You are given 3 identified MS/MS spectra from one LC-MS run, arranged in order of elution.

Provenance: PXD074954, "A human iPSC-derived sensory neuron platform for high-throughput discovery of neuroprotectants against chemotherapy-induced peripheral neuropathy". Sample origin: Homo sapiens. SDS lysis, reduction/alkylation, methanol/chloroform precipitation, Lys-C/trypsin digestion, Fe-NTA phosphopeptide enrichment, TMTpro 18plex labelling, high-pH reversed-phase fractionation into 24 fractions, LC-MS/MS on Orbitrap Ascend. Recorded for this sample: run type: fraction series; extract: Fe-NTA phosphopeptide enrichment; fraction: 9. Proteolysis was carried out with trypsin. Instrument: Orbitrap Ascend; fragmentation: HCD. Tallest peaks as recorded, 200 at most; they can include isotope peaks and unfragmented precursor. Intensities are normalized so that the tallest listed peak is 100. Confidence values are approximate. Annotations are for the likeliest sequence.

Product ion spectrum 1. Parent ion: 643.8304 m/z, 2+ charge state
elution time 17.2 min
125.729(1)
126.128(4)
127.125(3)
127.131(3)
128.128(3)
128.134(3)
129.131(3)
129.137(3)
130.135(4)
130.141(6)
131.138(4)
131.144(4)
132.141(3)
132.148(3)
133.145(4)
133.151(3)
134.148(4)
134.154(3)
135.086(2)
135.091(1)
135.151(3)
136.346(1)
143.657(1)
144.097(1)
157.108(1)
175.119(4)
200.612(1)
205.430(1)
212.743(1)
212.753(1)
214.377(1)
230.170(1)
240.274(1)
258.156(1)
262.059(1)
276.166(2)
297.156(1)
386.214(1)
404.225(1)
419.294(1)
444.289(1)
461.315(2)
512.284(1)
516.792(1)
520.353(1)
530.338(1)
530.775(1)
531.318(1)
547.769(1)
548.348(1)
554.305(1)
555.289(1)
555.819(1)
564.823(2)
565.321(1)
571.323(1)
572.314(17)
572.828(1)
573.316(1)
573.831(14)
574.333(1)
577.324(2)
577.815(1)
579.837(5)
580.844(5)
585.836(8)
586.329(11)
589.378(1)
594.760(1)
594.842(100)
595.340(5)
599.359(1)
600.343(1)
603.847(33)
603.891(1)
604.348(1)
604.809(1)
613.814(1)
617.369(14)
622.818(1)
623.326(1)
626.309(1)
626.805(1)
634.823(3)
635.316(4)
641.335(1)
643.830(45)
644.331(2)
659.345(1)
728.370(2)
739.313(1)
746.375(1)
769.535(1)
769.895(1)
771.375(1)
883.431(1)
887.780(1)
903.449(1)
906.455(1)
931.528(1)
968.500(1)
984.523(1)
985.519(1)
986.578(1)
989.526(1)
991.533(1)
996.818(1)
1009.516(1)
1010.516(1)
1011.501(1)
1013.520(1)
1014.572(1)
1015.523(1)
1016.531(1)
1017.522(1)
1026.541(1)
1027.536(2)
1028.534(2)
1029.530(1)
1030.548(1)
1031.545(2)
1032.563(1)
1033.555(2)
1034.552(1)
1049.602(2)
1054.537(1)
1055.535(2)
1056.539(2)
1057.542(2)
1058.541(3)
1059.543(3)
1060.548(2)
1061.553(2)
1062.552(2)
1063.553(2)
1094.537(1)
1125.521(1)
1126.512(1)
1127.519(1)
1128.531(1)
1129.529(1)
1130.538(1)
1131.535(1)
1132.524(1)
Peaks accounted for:
| m/z | ion |
|---|---|
| 175.119 | y1 |
| 276.166 | y2 |
| 404.225 | y3 |
| 572.314 | y5 |
| 739.313 | y6 |
| 461.315 | b1 |
| 548.348 | b2 |
| 883.431 | b5 |
| 1011.501 | b6 |
| 157.108 | y1-H2O |
| 258.156 | y2-H2O |
| 386.214 | y3-H2O |
| 554.305 | y5-H2O |
| 555.289 | y5-NH3 |
| 641.335 | y6-H3PO4 |
| 728.370 | y7-H3PO4 |
| 530.338 | b2-H2O |
| 531.318 | b2-NH3 |
| 617.369 | b3-H3PO4 |
| 1014.572 | b7-H3PO4 |
| 1094.537 | b7-H2O |
| 547.769 | b7-H2O++ |
| 520.353 | a2 |
| 594.842 | precursor-H3PO4++ |
| 634.823 | precursor-H2O++ |
| 635.316 | precursor-NH3++ |
| 643.830 | precursor++ |
| 297.156 | PAQ internal |
| 126.128 | reporter ion |
| 127.125 | reporter ion |
| 127.131 | reporter ion |
| 128.128 | reporter ion |
| 128.134 | reporter ion |
| 129.131 | reporter ion |
| 129.137 | reporter ion |
| 130.135 | reporter ion |
| 130.141 | reporter ion |
| 131.138 | reporter ion |
| 131.144 | reporter ion |
| 132.141 | reporter ion |
| 132.148 | reporter ion |
| 133.145 | reporter ion |
| 133.151 | reporter ion |
| 134.148 | reporter ion |
| 134.154 | reporter ion |
| 135.151 | reporter ion |
| 573.316 | y5 M+1 |
| 595.340 | precursor-H3PO4++ M+1 |
| 644.331 | precursor++ M+1 |
Candidate sequences:
1. [+304.2071]-RSS[+79.9663]PAQTR	90%
2. [+304.2071]-RS[+79.9663]SPAQTR	10%

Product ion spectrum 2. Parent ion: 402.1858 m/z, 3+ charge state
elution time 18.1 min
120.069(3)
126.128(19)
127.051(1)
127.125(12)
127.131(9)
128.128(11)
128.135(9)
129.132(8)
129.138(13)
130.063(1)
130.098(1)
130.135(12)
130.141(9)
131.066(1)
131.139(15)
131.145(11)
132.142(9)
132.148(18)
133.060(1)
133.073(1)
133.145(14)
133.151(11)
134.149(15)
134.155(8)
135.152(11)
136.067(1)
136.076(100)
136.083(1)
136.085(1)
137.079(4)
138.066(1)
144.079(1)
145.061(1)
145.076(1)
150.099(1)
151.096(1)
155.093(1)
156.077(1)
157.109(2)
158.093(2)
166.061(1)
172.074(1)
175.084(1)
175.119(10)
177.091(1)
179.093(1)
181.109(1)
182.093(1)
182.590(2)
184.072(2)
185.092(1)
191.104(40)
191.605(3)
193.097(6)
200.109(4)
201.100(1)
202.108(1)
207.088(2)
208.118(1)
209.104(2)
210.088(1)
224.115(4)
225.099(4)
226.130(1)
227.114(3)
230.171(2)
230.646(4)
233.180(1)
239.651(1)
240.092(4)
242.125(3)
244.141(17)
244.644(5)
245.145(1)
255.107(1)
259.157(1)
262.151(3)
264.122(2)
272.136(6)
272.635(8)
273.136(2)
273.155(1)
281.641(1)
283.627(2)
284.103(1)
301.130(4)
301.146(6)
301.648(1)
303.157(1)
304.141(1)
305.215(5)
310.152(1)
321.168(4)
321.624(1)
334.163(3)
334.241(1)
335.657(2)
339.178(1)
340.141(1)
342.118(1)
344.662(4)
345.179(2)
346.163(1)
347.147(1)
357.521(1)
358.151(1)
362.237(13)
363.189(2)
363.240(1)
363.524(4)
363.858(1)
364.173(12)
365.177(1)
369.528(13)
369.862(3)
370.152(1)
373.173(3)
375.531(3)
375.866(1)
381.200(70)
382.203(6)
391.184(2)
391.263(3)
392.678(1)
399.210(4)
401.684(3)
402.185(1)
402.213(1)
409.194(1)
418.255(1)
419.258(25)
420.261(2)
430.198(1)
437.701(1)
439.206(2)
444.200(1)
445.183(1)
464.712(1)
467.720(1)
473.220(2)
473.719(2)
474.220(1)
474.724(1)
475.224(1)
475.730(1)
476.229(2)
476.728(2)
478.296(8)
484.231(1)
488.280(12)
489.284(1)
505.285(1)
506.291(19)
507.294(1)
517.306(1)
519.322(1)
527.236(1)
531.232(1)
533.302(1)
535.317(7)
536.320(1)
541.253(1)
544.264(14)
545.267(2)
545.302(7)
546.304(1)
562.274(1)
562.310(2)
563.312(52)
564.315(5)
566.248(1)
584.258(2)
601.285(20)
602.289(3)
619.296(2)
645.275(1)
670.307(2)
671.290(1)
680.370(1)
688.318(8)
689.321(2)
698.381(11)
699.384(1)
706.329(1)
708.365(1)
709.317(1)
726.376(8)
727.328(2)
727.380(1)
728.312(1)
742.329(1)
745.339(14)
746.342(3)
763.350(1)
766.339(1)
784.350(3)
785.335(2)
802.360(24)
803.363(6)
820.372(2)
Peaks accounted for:
| m/z | ion |
|---|---|
| 175.119 | y1 |
| 342.118 | y2 |
| 240.092 | y3++ |
| 321.624 | y4++ |
| 362.237 | b1 |
| 419.258 | b2 |
| 506.291 | b3 |
| 563.312 | b4 |
| 726.376 | b5 |
| 157.109 | y1-H2O |
| 158.093 | y1-NH3 |
| 244.141 | y2-H3PO4 |
| 381.200 | y3-H3PO4 |
| 191.104 | y3-H3PO4++ |
| 544.264 | y4-H3PO4 |
| 272.635 | y4-H3PO4++ |
| 601.285 | y5-H3PO4 |
| 301.146 | y5-H3PO4++ |
| 688.318 | y6-H3PO4 |
| 344.662 | y6-H3PO4++ |
| 745.339 | y7-H3PO4 |
| 373.173 | y7-H3PO4++ |
| 488.280 | b3-H2O |
| 545.302 | b4-H2O |
| 708.365 | b5-H2O |
| 334.241 | a1 |
| 391.263 | a2 |
| 478.296 | a3 |
| 535.317 | a4 |
| 698.381 | a5 |
| 369.528 | precursor-H3PO4+++ |
| 402.185 | precursor+++ |
| 127.051 | GS-H2O internal |
| 145.061 | GS internal |
| 273.136 | YH-CO internal |
| 301.130 | YH internal |
| 358.151 | GYH internal |
| 445.183 | SGYH internal |
| 136.076 | Y immonium |
| 305.215 | tag ion |
| 126.128 | reporter ion |
| 127.125 | reporter ion |
| 127.131 | reporter ion |
| 128.128 | reporter ion |
| 128.135 | reporter ion |
| 129.132 | reporter ion |
| 129.138 | reporter ion |
| 130.135 | reporter ion |
| 130.141 | reporter ion |
| 131.139 | reporter ion |
| 131.145 | reporter ion |
| 132.142 | reporter ion |
| 132.148 | reporter ion |
| 133.145 | reporter ion |
| 133.151 | reporter ion |
| 134.149 | reporter ion |
| 134.155 | reporter ion |
| 135.152 | reporter ion |
| 137.079 | Y immonium M+1 |
| 191.605 | y3-H3PO4++ M+1 |
| 245.145 | y2-H3PO4 M+1 |
| 301.648 | y5-H3PO4++ M+1 |
| 363.240 | b1 M+1 |
| 369.862 | precursor-H3PO4+++ M+1 |
| 382.203 | y3-H3PO4 M+1 |
| 420.261 | b2 M+1 |
| 489.284 | b3-H2O M+1 |
| 507.294 | b3 M+1 |
| 536.320 | a4 M+1 |
| 545.267 | y4-H3PO4 M+1 |
| 546.304 | b4-H2O M+1 |
| 564.315 | b4 M+1 |
| 602.289 | y5-H3PO4 M+1 |
| 689.321 | y6-H3PO4 M+1 |
| 699.384 | a5 M+1 |
| 727.380 | b5 M+1 |
| 746.342 | y7-H3PO4 M+1 |
Candidate sequences:
1. [+304.2071]-GGSGYHS[+79.9663]R	99%

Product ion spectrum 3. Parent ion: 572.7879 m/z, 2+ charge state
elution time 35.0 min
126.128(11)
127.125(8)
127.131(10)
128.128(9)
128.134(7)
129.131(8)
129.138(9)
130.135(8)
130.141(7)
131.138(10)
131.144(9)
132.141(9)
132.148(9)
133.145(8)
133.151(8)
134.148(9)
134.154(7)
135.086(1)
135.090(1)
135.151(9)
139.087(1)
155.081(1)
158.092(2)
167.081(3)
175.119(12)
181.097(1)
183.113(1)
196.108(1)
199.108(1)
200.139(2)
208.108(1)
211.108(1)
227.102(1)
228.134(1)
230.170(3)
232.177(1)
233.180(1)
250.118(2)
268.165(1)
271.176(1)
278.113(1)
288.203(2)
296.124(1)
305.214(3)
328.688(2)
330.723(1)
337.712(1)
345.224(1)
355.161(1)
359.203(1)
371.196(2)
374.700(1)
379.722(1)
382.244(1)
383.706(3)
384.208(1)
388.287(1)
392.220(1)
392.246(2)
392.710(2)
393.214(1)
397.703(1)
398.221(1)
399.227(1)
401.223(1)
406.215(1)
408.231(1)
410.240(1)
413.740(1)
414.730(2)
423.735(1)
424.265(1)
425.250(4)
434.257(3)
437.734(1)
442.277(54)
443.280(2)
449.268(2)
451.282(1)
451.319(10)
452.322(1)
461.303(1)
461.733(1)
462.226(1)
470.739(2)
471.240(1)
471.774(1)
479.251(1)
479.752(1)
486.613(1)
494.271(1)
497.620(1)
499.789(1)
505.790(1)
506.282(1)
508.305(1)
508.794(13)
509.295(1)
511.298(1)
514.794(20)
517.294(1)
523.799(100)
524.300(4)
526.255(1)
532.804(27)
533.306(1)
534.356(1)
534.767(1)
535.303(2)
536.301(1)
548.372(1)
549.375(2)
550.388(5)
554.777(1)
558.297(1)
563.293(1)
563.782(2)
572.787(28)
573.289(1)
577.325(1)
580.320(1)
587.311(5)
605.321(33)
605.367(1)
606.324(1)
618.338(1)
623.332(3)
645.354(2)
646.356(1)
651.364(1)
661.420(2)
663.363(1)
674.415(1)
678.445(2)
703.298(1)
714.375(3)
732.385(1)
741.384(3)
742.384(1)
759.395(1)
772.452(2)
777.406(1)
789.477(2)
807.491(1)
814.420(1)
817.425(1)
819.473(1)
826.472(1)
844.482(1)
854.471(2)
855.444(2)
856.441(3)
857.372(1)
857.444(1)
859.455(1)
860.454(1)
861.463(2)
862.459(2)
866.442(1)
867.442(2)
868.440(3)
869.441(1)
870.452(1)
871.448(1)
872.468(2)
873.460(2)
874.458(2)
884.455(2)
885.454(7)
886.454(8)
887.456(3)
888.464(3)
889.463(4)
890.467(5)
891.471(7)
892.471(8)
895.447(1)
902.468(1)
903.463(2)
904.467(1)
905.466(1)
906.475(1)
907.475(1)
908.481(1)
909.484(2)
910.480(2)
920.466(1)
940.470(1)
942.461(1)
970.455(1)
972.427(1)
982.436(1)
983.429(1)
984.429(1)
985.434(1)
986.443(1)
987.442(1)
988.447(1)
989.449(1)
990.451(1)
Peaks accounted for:
| m/z | ion |
|---|---|
| 175.119 | y1 |
| 288.203 | y2 |
| 345.224 | y3 |
| 442.277 | y4 |
| 392.246 | b1 |
| 449.268 | b2 |
| 703.298 | b4 |
| 857.372 | b6 |
| 970.455 | b7 |
| 158.092 | y1-NH3 |
| 271.176 | y2-NH3 |
| 424.265 | y4-H2O |
| 425.250 | y4-NH3 |
| 511.298 | y5-H3PO4 |
| 605.321 | b4-H3PO4 |
| 759.395 | b6-H3PO4 |
| 508.305 | a3 |
| 942.461 | a7 |
| 523.799 | precursor-H3PO4++ |
| 563.782 | precursor-H2O++ |
| 572.787 | precursor++ |
| 155.081 | PG internal |
| 268.165 | PGL internal |
| 305.214 | tag ion |
| 126.128 | reporter ion |
| 127.125 | reporter ion |
| 127.131 | reporter ion |
| 128.128 | reporter ion |
| 128.134 | reporter ion |
| 129.131 | reporter ion |
| 129.138 | reporter ion |
| 130.135 | reporter ion |
| 130.141 | reporter ion |
| 131.138 | reporter ion |
| 131.144 | reporter ion |
| 132.141 | reporter ion |
| 132.148 | reporter ion |
| 133.145 | reporter ion |
| 133.151 | reporter ion |
| 134.148 | reporter ion |
| 134.154 | reporter ion |
| 135.151 | reporter ion |
| 443.280 | y4 M+1 |
| 524.300 | precursor-H3PO4++ M+1 |
| 573.289 | precursor++ M+1 |
| 606.324 | b4-H3PO4 M+1 |
Candidate sequences:
1. [+304.2071]-SGSS[+79.9663]PGLR	90%
2. [+304.2071]-SGS[+79.9663]SPGLR	5%